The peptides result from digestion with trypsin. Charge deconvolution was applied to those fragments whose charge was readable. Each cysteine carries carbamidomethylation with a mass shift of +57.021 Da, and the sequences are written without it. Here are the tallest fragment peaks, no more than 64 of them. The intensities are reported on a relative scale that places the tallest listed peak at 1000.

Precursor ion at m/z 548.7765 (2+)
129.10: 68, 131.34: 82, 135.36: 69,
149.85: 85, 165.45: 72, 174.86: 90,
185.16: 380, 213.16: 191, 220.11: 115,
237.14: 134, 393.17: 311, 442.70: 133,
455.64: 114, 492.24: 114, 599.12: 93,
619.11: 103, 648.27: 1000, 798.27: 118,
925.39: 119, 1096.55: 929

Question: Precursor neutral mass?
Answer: The expression (m/z − 1.00728) × 2 evaluates to 1095.538 Da.

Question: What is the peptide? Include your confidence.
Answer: {"LVVHPECDK": 0.99}

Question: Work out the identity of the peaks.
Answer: y1-H2O (129.10), a2 (185.16), b2 (213.16), internal VH (237.14), y6++ (393.17), y7++ (442.70), y8++ (492.24), y5 (648.27), p (1096.55)

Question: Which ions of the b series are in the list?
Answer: b2.

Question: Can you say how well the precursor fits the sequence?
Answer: Calculation gives m/z 548.7764, hence an error of +0.2 ppm.

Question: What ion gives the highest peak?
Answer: m/z 648.27 is labelled y5, which refers to the last 5 residues (PECDK), charge 1+.